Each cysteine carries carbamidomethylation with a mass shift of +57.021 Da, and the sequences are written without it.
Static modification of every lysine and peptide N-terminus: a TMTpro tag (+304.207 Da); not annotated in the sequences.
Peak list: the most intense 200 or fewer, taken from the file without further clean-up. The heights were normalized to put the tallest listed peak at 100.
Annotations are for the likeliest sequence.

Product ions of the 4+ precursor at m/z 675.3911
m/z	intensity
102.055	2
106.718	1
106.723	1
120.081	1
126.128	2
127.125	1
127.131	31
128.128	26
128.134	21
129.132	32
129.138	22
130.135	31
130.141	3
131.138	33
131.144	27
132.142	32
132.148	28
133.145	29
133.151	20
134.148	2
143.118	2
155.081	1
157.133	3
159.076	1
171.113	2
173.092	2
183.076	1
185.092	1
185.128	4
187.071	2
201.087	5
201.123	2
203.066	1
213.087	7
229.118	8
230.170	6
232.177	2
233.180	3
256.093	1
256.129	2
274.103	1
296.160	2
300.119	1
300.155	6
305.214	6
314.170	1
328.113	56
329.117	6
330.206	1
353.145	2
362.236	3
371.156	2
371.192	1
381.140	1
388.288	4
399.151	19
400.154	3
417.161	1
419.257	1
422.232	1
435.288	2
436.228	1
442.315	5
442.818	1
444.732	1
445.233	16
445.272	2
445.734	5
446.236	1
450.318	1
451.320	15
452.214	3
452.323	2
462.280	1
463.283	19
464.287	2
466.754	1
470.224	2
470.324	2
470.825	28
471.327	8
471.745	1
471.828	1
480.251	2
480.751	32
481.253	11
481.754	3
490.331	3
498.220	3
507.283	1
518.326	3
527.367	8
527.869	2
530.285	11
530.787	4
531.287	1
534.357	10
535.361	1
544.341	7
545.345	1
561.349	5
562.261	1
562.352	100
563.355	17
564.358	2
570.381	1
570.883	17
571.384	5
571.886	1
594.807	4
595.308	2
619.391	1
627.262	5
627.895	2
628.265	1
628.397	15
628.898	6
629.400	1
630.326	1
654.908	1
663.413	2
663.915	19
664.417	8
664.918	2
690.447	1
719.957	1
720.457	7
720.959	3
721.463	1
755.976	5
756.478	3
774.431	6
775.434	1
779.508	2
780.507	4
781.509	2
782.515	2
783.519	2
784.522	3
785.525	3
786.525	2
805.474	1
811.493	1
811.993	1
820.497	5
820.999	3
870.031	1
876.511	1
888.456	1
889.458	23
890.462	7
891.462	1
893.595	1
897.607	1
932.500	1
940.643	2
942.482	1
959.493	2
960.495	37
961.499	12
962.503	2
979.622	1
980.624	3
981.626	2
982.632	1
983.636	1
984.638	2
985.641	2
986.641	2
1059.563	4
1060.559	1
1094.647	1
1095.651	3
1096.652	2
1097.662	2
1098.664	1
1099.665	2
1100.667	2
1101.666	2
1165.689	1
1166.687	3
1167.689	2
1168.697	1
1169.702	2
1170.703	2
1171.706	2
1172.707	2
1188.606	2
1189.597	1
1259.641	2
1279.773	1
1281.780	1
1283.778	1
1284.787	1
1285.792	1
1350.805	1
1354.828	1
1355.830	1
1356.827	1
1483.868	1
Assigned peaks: 451.320 (y1) | 442.315 (y2(2+)) | 940.643 (y3) | 470.825 (y3(2+)) | 527.367 (y4(2+)) | 570.883 (y5(2+)) | 628.397 (y6(2+)) | 663.915 (y7(2+)) | 720.457 (y8(2+)) | 755.976 (y9(2+)) | 820.497 (y10(2+)) | 870.031 (y11(2+)) | 362.236 (b1) | 463.283 (b2) | 562.352 (b3) | 774.431 (b5) | 889.458 (b6) | 960.495 (b7) | 1059.563 (b8) | 1188.606 (b9) | 1259.641 (b10) | 619.391 (y6-H2O(2+)) | 654.908 (y7-H2O(2+)) | 811.493 (y10-H2O(2+)) | 445.272 (b2-H2O) | 544.341 (b3-H2O) | 942.482 (b7-H2O) | 435.288 (a2) | 534.357 (a3) | 932.500 (a7) | 143.118 (int(AV-CO)) | 157.133 (int(AL-CO)) | 159.076 (int(DA-CO)) | 171.113 (int(AV)) | 173.092 (int(EA-CO)) | 183.076 (int(EA-H2O)) | 185.092 (int(PD-CO)) | 185.128 (int(AL)) | 187.071 (int(DA)) | 201.087 (int(EA)) | 201.123 (int(TV)) | 203.066 (int(DS)) | 213.087 (int(PD)) | 229.118 (int(VE)) | 256.093 (int(ADS-H2O)) | 274.103 (int(ADS)) | 296.160 (int(EAL-H2O)) | 300.155 (int(AVE)) | 314.170 (int(EAL)) | 328.113 (int(PDD)) | 371.192 (int(AVEA)) | 399.151 (int(PDDA)) | 490.331 (int(GK)) | 498.220 (int(PDDAV)) | 627.262 (int(PDDAVE)) | 690.447 (int(SLGK)) | 102.055 (imm(E)) | 305.214 (tag ion) | 126.128 (reporter) | 127.125 (reporter) | 127.131 (reporter) | 128.128 (reporter) | 128.134 (reporter) | 129.132 (reporter) | 129.138 (reporter) | 130.135 (reporter) | 130.141 (reporter) | 131.138 (reporter) | 131.144 (reporter) | 132.142 (reporter) | 132.148 (reporter) | 133.145 (reporter) | 133.151 (reporter) | 134.148 (reporter) | 329.117 (int(PDD)+i) | 400.154 (int(PDDA)+i) | 442.818 (y2(2+)+i) | 452.323 (y1+i) | 464.287 (b2+i) | 471.327 (y3(2+)+i) | 471.828 (y3(2+)+2i) | 527.869 (y4(2+)+i) | 535.361 (a3+i) | 545.345 (b3-H2O+i) | 563.355 (b3+i) | 564.358 (b3+2i) | 571.384 (y5(2+)+i) | 571.886 (y5(2+)+2i) | 628.265 (int(PDDAVE)+i) | 628.898 (y6(2+)+i) | 629.400 (y6(2+)+2i) | 664.417 (y7(2+)+i) | 664.918 (y7(2+)+2i) | 720.959 (y8(2+)+i) | 721.463 (y8(2+)+2i) | 756.478 (y9(2+)+i) | 775.434 (b5+i) | 811.993 (y10-H2O(2+)+i) | 820.999 (y10(2+)+i) | 890.462 (b6+i) | 891.462 (b6+2i) | 961.499 (b7+i) | 962.503 (b7+2i) | 1060.559 (b8+i)
Suggested sequence: GTVPDDAVEALADSLGKK
ID confidence: very strong, 99%
Mods: only the fixed ones
Chemical formula: C100[13C]21H203N23[15N]6O38
Precursor error: -0.6 ppm
Protein's organism: Homo sapiens
Precursor neutral mass: 2697.535 Da

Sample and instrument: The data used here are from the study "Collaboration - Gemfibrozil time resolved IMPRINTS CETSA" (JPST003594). Taxon: Homo sapiens. Sample details: strain: PC3; fraction: 12. Proteins were subjected to digestion with trypsin. Mass spectrometer Q Exactive, fragmentation HCD.